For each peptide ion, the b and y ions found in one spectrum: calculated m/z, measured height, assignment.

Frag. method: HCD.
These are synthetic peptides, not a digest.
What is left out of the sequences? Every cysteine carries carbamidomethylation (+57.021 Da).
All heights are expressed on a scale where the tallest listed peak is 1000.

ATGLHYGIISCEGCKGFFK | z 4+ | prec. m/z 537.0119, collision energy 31
(658.318 1000) = y17^3; (610.265 999) = y10^2; (692.001 774) = y18^3; (601.617 739) = y15^3; (147.113 545) = y1;
(666.807 482) = y11^2; (751.860 472) = y13^2; (833.392 431) = y14^2; (843.418 363) = y7; (173.092 336) = b2;
(1219.523 300) = y10; (294.181 248) = y2; (813.425 226) = b8; (498.271 210) = y4; (566.749 189) = y9^2;
(422.213 188) = y7^2; (972.461 188) = y8; (901.921 136) = y15^2; (700.341 130) = b7; (1132.491 130) = y9;
(723.349 114) = y12^2; (786.397 113) = y6; (643.320 92) = b6; (486.734 84) = y8^2; (480.257 49) = b5;
(1332.608 49) = y11

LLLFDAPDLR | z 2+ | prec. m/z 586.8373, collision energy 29
(227.175 1000) = b2; (946.499 947) = y8; (833.415 796) = y7; (686.347 703) = y6; (571.320 448) = y5;
(288.203 269) = y2; (340.259 230) = b3; (500.283 225) = y4; (175.119 116) = y1; (1059.583 58) = y9;
(473.753 49) = y8^2; (417.211 44) = y7^2

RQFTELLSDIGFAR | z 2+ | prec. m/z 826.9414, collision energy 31
(563.330 1000) = y5; (1090.553 836) = b9; (175.119 196) = y1; (1496.774 102) = y13; (662.326 89) = b5;
(991.557 78) = y9; (1478.764 69) = b13; (1260.658 63) = b11; (1368.716 57) = y12; (775.410 57) = b6;
(1203.637 48) = b10; (888.494 47) = b7; (1407.727 45) = b12; (450.246 44) = y4; (285.167 23) = b2;
(630.833 23) = b11^2; (1221.647 22) = y11; (678.357 21) = y6; (975.526 18) = b8; (246.156 18) = y2;
(765.389 17) = y7; (1120.600 16) = y10; (432.235 13) = b3; (545.780 12) = b9^2

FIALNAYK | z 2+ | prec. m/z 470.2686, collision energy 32
(679.377 1000) = y6; (310.176 185) = y2; (261.160 153) = b2; (495.256 149) = y4; (608.340 137) = y5;
(381.213 119) = y3; (792.461 118) = y7; (147.113 62) = y1; (332.197 30) = b3; (445.281 3) = b4

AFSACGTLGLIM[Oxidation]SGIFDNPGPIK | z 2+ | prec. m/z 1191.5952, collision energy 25
(511.324 1000) = y5; (1291.635 986) = y12; (1574.825 930) = y15; (1404.719 867) = y13; (1144.600 601) = y11;
(887.462 536) = y8; (1057.568 455) = y10; (625.367 454) = y6; (1091.555 399) = b11; (978.471 329) = b10;
(1687.909 269) = y16; (1517.803 238) = y14; (1238.591 237) = b12; (808.366 220) = b8; (147.113 128) = y1

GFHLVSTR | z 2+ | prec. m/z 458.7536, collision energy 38
(575.351 1000) = y5; (462.267 863) = y4; (342.156 381) = b3; (356.709 357) = y6^2; (175.119 302) = y1;
(363.199 234) = y3; (712.410 176) = y6; (455.240 48) = b4; (276.167 38) = y2; (205.097 20) = b2;
(430.243 11) = y7^2; (554.309 10) = b5; (321.174 9) = b6^2

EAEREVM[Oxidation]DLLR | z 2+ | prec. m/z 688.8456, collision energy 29
(401.287 1000) = y3; (976.404 650) = b8; (175.119 605) = y1; (624.324 378) = y10^2; (1202.572 256) = b10;
(524.284 240) = y8^2; (488.706 113) = b8^2; (762.418 67) = y6; (663.349 66) = y5; (1089.488 58) = b9;
(486.231 53) = b4; (891.460 50) = y7; (201.087 47) = b2; (714.342 43) = b6; (516.314 38) = y4;
(288.203 33) = y2

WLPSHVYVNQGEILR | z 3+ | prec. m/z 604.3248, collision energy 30
(756.402 1000) = y13^2; (1091.584 541) = y9; (587.351 420) = y5; (829.453 354) = y7; (664.359 288) = y11^2;
(300.171 244) = b2; (928.521 233) = y8; (1190.653 192) = y10; (715.410 167) = y6; (401.287 124) = y3;
(175.119 105) = y1; (812.944 95) = y14^2; (707.875 90) = y12^2; (288.203 72) = y2; (530.330 70) = y4;
(982.515 44) = b8; (883.446 43) = b7; (720.383 35) = b6; (201.147 28) = y3^2; (442.227 20) = b7^2;
(621.314 11) = b5; (360.695 11) = b6^2; (1096.557 11) = b9; (1327.712 10) = y11; (415.230 8) = y7^2;
(548.782 8) = b9^2; (1224.616 8) = b10; (358.208 7) = y6^2

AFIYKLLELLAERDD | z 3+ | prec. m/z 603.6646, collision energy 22
(605.253 1000) = y5; (795.940 665) = y13^2; (739.398 348) = y12^2; (718.337 329) = y6; (1091.650 296) = b9;
(534.215 281) = y4; (978.566 265) = b8; (219.113 260) = b2; (546.329 184) = b9^2; (359.672 179) = y6^2;
(489.787 90) = b8^2; (831.421 90) = y7; (332.197 86) = b3; (602.871 84) = b10^2; (416.214 83) = y7^2;
(405.173 58) = y3; (657.867 54) = y11^2; (303.130 54) = y5^2; (849.523 49) = b7; (736.439 40) = b6;
(869.475 32) = y14^2; (960.463 32) = y8; (638.389 30) = b11^2; (495.260 29) = b4; (780.961 26) = b13^2;
(249.072 20) = y2; (1186.631 19) = y10; (134.045 16) = y1; (1204.734 16) = b10; (623.355 14) = b5;
(838.475 13) = b14^2; (425.265 9) = b7^2; (480.735 7) = y8^2

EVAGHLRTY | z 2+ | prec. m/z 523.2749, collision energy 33
(817.432 1000) = y7; (409.219 511) = y7^2; (746.394 501) = y6; (552.314 455) = y4; (345.190 368) = y5^2;
(373.701 317) = y6^2; (689.373 255) = y5; (439.230 209) = y3; (229.118 141) = b2; (182.081 138) = y1;
(458.754 137) = y8^2; (432.738 127) = b8^2; (494.236 56) = b5; (283.129 51) = y2; (916.500 43) = y8;
(300.155 24) = b3

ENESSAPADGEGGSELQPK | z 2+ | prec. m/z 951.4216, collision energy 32
(1284.607 1000) = y13; (244.166 446) = y2; (244.093 354) = b2; (1001.490 229) = y10; (815.426 166) = y8;
(1355.644 154) = y14; (1116.517 151) = y11; (373.135 150) = b3; (642.807 147) = y13^2; (1442.676 80) = y15;
(147.113 73) = y1; (485.308 70) = y4; (1187.554 66) = y12; (372.224 65) = y3; (618.237 52) = b6;
(1529.708 49) = y16; (614.351 45) = y5; (944.468 36) = y9

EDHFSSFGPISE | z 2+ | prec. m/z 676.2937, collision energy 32
(235.092 1000) = y2; (907.358 664) = b8; (148.060 482) = y1; (1117.495 205) = b10; (382.136 163) = b3;
(529.204 120) = b4; (703.268 99) = b6; (850.337 99) = b7; (616.236 80) = b5; (502.709 71) = b9^2;
(445.229 68) = y4; (1004.411 60) = b9; (454.183 32) = b8^2; (502.251 30) = y5; (1204.527 22) = b11;
(602.767 21) = b11^2

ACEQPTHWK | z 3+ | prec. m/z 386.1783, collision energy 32
(668.352 1000) = y5; (333.192 887) = y2; (470.251 577) = y3; (334.679 416) = y5^2; (232.075 406) = b2;
(571.299 298) = y4; (147.113 252) = y1; (361.118 78) = b3; (235.629 44) = y3^2; (489.176 32) = b4;
(925.453 27) = y7; (543.245 26) = y8^2; (286.153 23) = y4^2; (796.410 14) = y6; (463.230 9) = y7^2

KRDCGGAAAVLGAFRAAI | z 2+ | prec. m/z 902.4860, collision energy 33
(765.902 1000) = b15^2; (400.230 668) = b3; (838.438 617) = y17^2; (285.203 474) = b2; (836.939 455) = b17^2;
(818.488 445) = y8; (705.404 385) = y7; (986.484 372) = b10; (887.415 360) = b9; (1519.769 261) = y16;
(132.102 255) = y1; (988.594 229) = y10; (493.745 226) = b10^2; (444.211 222) = b9^2; (614.317 183) = b13^2